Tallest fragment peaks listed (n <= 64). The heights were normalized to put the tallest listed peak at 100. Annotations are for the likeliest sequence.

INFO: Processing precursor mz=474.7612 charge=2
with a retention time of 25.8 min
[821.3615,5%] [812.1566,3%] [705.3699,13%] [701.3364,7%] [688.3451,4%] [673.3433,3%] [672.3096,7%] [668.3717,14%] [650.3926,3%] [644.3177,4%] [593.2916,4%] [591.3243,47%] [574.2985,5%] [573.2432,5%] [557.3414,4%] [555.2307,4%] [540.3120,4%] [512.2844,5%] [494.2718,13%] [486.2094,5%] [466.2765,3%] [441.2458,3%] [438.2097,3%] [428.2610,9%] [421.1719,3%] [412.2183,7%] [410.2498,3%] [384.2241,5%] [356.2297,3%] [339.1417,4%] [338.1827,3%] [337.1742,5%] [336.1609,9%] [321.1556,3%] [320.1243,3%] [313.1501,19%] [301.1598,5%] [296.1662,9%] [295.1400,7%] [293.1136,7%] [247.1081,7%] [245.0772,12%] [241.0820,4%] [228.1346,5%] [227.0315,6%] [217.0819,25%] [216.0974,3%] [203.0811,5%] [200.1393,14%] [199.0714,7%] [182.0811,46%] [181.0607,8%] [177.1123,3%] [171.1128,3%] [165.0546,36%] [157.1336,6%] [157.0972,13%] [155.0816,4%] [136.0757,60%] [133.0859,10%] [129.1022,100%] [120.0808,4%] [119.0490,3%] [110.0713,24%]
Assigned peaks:
182.08  y1
593.29  y5
157.10  b2
228.13  b3
356.23  b4
540.31  b6
668.37  b7
384.22  b8^2+
129.10  a2
200.14  a3
295.14  PSQ-H2O internal
313.15  PSQ internal
412.22  PSQV internal
441.25  KPSQ internal
136.08  Imm-Y
Sequence: GVAKPSQVY
Certainty: 0.99
Alternative assignments: n/a
Modifications: none
Matched intensity: 45%
Protein: Integrin alpha-6 (ITGA6, P23229)
Position in protein: 840-848
Protein's organism: Homo sapiens
Neutral mass: 947.508 Da
Stretches of unproven order: G1-V2, P5-S6

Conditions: In terms of species, the sample is from Homo sapiens. The samples were not digested with a protease. MS used: orbitrap.